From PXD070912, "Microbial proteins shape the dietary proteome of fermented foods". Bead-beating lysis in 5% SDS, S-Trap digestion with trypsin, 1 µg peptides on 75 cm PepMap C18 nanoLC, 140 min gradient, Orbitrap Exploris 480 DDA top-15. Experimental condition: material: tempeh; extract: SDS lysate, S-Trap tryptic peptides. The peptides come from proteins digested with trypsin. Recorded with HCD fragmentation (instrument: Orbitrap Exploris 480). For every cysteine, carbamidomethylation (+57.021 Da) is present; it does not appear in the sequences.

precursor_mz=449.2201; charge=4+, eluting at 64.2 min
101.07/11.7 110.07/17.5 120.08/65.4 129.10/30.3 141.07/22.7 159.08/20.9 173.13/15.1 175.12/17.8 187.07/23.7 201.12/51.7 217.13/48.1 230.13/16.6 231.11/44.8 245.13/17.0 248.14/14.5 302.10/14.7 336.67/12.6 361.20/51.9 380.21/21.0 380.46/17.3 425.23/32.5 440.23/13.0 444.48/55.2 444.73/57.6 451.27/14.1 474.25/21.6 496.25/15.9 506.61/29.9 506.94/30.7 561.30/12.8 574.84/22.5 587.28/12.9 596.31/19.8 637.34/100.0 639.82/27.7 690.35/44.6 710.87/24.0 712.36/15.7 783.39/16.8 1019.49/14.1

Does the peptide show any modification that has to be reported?
No reportable modification.

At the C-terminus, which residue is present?
Arginine, symbol R.

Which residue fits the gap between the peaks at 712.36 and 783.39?
The observed gap, 71.03, agrees with the residue mass of alanine (A), 71.04.

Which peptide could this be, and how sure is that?
* ADDITSSLAHAHVDWR	confident, 99%

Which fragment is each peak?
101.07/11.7[unassigned] 110.07/17.5[imm H] 120.08/65.4[unassigned] 129.10/30.3[unassigned] 141.07/22.7[unassigned] 159.08/20.9[a2] 173.13/15.1[unassigned] 175.12/17.8[y1] 187.07/23.7[b2] 201.12/51.7[unassigned] 217.13/48.1[unassigned] 230.13/16.6[unassigned] 231.11/44.8[unassigned] 245.13/17.0[unassigned] 248.14/14.5[unassigned] 302.10/14.7[b3] 336.67/12.6[unassigned] 361.20/51.9[y2] 380.21/21.0[unassigned] 380.46/17.3[unassigned] 425.23/32.5[unassigned] 440.23/13.0[unassigned] 444.48/55.2[unassigned] 444.73/57.6[unassigned] 451.27/14.1[unassigned] 474.25/21.6[unassigned] 496.25/15.9[y8^2+] 506.61/29.9[unassigned] 506.94/30.7[unassigned] 561.30/12.8[unassigned] 574.84/22.5[unassigned] 587.28/12.9[unassigned] 596.31/19.8[y10^2+] 637.34/100.0[unassigned] 639.82/27.7[y11^2+] 690.35/44.6[y12^2+] 710.87/24.0[unassigned] 712.36/15.7[y5] 783.39/16.8[y6] 1019.49/14.1[unassigned]

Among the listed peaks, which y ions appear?
y1, y2, y5, y6, y8, y10, y11 and y12.

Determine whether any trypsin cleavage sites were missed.
Count: 0.